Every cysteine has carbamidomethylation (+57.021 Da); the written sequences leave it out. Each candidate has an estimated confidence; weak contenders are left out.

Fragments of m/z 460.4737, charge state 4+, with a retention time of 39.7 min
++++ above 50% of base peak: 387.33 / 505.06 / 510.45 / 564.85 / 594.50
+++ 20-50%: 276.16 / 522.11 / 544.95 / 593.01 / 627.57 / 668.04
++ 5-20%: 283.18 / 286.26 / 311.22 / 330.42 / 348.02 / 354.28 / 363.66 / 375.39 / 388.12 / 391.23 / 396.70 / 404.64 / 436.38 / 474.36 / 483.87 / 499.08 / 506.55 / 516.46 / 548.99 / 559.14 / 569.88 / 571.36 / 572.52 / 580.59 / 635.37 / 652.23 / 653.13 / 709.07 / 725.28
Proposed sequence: FYNRPLHCVFNDTR (prob. 0.99)
Mods: only the fixed ones
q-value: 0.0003
Precursor neutral mass: 1837.866 Da
Peak labels: b(9)(2+) = 594.50, y(4) = 505.06, y(12)(3+) = 510.45, y(13)(3+) = 564.85, y(2) = 276.16, b(10)(2+) = 668.04, b(8)(2+) = 544.95, b(12)(3+) = 522.11, y(5) = 652.23, y(3) = 391.23, a(2) = 283.18, b(9)(3+) or b(6)(2+) = 396.70, b(11)(2+) = 725.28, b(11)(3+) = 483.87, b(8)(3+) = 363.66, y(5) iso1 = 653.13, b(2) = 311.22

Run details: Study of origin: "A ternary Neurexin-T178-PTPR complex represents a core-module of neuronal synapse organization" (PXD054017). The study's record names Mus musculus and Rattus norvegicus. enzyme=trypsin. Fragmentation | CID. Fragment masses are of low resolution, good to about 0.5 m/z.